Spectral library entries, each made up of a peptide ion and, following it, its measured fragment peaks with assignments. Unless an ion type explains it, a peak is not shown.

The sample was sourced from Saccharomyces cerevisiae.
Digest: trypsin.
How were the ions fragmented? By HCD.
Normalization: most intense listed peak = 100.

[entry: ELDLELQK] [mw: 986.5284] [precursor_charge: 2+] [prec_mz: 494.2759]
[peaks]
84.05  9 [Imm-E-H2O];
84.08  10 [Imm-K-NH3];
86.10  100 [Imm-L/I];
88.04  4 [Imm-D];
101.07  5 [Imm-Q];
102.06  7 [a1];
129.10  13 [y1-H2O];
130.09  11 [y1-NH3];
147.11  19 [y1];
201.13  22 [internal LD-CO];
215.14  25 [a2];
225.13  12 [b2-H2O];
229.12  8 [internal LD];
242.15  5 [internal LQ];
243.14  7 [b2];
257.16  4 [y2-H2O];
258.15  11 [y2-NH3];
275.17  10 [y2];
340.15  8 [b3-H2O];
358.16  9 [b3];
371.20  2 [internal ELQ];
388.26  11 [y3];
453.24  3 [b4-H2O];
471.25  3 [b4];
485.27  9 [prec-H2O++];
499.29  5 [y4-H2O];
500.28  2 [y4-NH3];
517.30  18 [y4];
582.28  2 [b5-H2O];
630.39  10 [y5];
728.39  2 [y6-NH3];
745.42  22 [y6];
858.49  2 [y7]
ID confidence: high